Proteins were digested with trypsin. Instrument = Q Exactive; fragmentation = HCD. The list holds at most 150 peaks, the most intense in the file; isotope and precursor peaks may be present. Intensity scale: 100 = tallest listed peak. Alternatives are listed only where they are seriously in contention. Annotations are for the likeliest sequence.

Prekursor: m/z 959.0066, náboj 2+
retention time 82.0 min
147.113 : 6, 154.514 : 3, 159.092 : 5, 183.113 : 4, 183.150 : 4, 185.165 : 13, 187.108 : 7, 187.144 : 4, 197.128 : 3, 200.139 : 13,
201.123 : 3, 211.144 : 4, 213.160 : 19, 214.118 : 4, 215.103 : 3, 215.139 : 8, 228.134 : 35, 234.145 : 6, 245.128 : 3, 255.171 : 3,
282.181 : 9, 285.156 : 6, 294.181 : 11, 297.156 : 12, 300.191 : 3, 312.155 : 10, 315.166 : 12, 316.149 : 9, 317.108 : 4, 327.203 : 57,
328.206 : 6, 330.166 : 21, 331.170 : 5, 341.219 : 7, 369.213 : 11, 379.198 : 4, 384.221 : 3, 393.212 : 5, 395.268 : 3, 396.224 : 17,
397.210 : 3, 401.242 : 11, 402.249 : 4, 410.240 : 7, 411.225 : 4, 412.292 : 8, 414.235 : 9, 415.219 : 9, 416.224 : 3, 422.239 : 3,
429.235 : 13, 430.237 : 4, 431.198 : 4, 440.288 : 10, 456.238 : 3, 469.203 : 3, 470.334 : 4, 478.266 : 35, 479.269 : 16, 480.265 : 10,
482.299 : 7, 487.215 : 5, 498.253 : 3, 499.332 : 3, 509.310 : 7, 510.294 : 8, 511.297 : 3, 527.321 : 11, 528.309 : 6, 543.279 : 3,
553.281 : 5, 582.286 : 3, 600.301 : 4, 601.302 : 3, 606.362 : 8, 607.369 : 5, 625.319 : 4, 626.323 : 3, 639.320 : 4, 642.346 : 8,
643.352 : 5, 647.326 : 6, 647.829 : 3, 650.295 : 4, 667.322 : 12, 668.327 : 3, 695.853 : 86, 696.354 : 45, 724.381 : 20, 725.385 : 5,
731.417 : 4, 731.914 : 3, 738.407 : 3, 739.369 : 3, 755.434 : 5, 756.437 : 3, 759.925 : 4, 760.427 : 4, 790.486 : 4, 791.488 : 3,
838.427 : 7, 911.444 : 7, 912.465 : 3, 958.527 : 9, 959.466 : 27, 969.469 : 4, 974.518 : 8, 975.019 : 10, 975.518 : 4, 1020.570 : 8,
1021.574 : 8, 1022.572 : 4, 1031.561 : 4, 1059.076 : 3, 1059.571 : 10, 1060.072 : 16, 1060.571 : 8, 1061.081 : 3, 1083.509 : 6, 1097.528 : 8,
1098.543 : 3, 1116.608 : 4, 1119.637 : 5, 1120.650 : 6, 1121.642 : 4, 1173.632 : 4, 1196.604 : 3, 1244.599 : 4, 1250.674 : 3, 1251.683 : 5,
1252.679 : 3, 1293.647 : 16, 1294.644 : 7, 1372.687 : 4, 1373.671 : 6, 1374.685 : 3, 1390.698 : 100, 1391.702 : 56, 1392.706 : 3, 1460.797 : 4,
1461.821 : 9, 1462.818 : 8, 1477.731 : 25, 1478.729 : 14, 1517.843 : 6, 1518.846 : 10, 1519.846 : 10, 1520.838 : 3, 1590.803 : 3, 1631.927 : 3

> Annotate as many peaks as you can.
147.113,y1
159.092,imm. W
183.113,int. LS-H2O
183.150,int. PL-CO
185.165,a2
200.139,int. LN-CO
201.123,int. LS
211.144,int. PL
213.160,b2
228.134,int. LN
245.128,int. PF
294.181,y2
297.156,int. NLS-H2O
315.166,int. NLS
327.203,b3
328.206,b3 M+1
341.219,int. LNL
412.292,a4
422.239,int. PPLN
440.288,b4
480.265,y3
509.310,b5-H2O
510.294,b5-NH3
511.297,b5-NH3 M+1
527.321,b5
553.281,int. PPLNM
606.362,b6-H2O
607.369,b6-H2O M+1
647.326,y10 2+
647.829,y10 2+ M+1
667.322,int. PPLNMN
668.327,int. PPLNMN M+1
695.853,y11 2+
696.354,y11 2+ M+1
724.381,y5
725.385,y5 M+1
739.369,y12 2+
838.427,y6
969.469,y7
1083.509,y8
1196.604,y9
1293.647,y10
1294.644,y10 M+1
1373.671,y11-NH3
1374.685,y11-NH3 M+1
1390.698,y11
1391.702,y11 M+1
1392.706,y11 M+2
1477.731,y12
1478.729,y12 M+1
1590.803,y13

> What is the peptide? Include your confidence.
- VLNLSPPLNMNPFWFK (almost certain)

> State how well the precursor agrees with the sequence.
m/z (calc) = 959.0082; error = -1.7 ppm.

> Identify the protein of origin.
Hydroxysteroid dehydrogenase-like protein 2 (PSYICH_LOCUS8619, A0A9P0GF12), residues 147 to 162.

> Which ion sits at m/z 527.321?
m/z 527.321, ion b5, the first 5 residues (VLNLS), charge 1+.

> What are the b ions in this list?
b2, b3, b4 and b5.